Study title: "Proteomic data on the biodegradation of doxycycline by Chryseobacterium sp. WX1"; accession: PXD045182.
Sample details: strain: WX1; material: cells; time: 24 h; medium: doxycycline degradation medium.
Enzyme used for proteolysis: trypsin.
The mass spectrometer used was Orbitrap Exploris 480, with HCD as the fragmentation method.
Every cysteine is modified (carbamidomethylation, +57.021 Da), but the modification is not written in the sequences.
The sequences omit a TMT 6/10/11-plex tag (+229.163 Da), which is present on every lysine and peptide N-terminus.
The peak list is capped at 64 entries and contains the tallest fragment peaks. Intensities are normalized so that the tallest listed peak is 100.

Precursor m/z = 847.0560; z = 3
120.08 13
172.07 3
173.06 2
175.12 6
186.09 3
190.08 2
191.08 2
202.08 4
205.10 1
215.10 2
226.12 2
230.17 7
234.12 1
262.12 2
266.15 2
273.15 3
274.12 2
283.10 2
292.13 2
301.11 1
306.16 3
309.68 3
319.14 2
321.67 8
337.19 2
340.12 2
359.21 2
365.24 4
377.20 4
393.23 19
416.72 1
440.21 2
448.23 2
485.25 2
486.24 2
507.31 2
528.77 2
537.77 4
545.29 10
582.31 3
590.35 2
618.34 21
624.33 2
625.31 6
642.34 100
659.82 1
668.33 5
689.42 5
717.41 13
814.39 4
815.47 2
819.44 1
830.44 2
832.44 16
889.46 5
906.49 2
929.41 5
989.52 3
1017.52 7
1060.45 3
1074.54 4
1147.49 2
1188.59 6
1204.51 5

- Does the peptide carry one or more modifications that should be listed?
  None to report.

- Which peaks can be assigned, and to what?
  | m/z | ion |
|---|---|
| 175.12 | y1 +R |
| 306.16 | y2 +M |
| 377.20 | y3 +A |
| 448.23 | y4 +A |
| 545.29 | y5 +P |
| 273.15 | y5²⁺ |
| 642.34 | y6 +P |
| 321.67 | y6²⁺ |
| 814.39 | y8 +GD |
| 929.41 | y9 +D |
| 1060.45 | y10 +M |
| 1147.49 | y11 +S |
| 1204.51 | y12 +G |
| 393.23 | b1 +Y |
| 618.34 | b3 +PQ |
| 717.41 | b4 +V |
| 832.44 | b5 +D |
| 889.46 | b6 +G |
| 1017.52 | b7 +Q |
| 1074.54 | b8 +G |
| 1188.59 | b9 +N |
| 625.31 | y6-NH3 |
| 365.24 | a1 |
| 590.35 | a3 |
| 689.42 | a4 |
| 989.52 | a7 |
| 172.07 | internal GN |
| 173.06 | internal DG |
| 186.09 | internal GQ |
| 205.10 | internal FG |
| 215.10 | internal VD |
| 226.12 | internal PQ |
| 234.12 | internal NF-CO |
| 262.12 | internal NF |
| 266.15 | internal PPA |
| 274.12 | internal FGS-H2O |
| 292.13 | internal FGS |
| 301.11 | internal DGQ |
| 319.14 | internal GNF |
| 337.19 | internal PPAA |
| 440.21 | internal PQVD |
| 120.08 | imm F |
| 230.17 | tag ion |

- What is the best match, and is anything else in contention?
  YPQVDGQGNFGSMDGDPPAAMR [0.99]

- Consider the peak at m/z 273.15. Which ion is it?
  m/z 273.15 is due to y5²⁺, that is, the last 5 residues (PAAMR), charge 2+.

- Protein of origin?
  DNA gyrase subunit A (gyrA, A0AAD0YRM2, Chryseobacterium indologenes), residues 100 to 121 (other genes whose proteins hold it: 1).

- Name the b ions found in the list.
  b1, b3, b4, b5, b6, b7, b8 and b9.